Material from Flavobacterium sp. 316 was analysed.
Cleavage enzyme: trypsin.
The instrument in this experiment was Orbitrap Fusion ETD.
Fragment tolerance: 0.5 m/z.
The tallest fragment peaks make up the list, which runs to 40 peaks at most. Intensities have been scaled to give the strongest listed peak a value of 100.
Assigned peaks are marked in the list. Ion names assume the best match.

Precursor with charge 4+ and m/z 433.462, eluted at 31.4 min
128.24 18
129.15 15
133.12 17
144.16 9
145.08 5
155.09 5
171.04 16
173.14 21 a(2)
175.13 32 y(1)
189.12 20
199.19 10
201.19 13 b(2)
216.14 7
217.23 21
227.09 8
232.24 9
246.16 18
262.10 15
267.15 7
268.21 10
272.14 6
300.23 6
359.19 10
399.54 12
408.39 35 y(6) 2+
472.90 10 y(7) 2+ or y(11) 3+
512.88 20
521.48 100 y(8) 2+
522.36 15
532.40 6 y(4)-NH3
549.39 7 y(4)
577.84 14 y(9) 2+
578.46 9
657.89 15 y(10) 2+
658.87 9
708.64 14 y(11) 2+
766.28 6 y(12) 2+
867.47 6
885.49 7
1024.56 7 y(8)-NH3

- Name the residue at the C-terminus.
  Arginine (R).

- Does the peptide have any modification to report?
  Yes. Modification entry: carbamidomethylation on C5.

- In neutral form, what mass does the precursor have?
  The expression (m/z − 1.00728) × 4 evaluates to 1729.819 Da.

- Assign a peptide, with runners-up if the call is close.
  VTDTC(+57.02)IPEHEAFRR
Estimated probability: 99%